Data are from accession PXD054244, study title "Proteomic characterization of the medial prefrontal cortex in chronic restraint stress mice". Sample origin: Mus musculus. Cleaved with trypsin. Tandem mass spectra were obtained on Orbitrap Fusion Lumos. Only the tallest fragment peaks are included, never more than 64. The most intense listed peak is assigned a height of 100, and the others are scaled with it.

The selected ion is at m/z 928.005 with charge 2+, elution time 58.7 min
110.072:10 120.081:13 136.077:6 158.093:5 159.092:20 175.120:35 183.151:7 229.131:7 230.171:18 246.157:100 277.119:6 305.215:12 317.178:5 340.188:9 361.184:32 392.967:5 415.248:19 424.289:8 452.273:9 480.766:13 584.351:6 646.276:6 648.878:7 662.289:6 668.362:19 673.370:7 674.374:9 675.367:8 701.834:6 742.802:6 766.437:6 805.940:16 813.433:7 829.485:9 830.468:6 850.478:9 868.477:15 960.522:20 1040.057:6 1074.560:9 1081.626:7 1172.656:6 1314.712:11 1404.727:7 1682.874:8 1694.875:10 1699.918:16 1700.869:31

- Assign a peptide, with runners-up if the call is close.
  (+304.21)-FSEISVLIWDDAR
Assignment confidence: near certain, 99%

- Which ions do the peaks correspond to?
  120.081 → F immonium
158.093 → y(1)-NH3
159.092 → W immonium
175.120 → y(1)
229.131 → y(2)-NH3
246.157 → y(2)
305.215 → cleaved tag
361.184 → y(3)
424.289 → a(1)
662.289 → y(5)
668.362 → b(3)
868.477 → b(5)
1074.560 → y(9)

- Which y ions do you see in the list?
  y1, y2, y3, y5 and y9.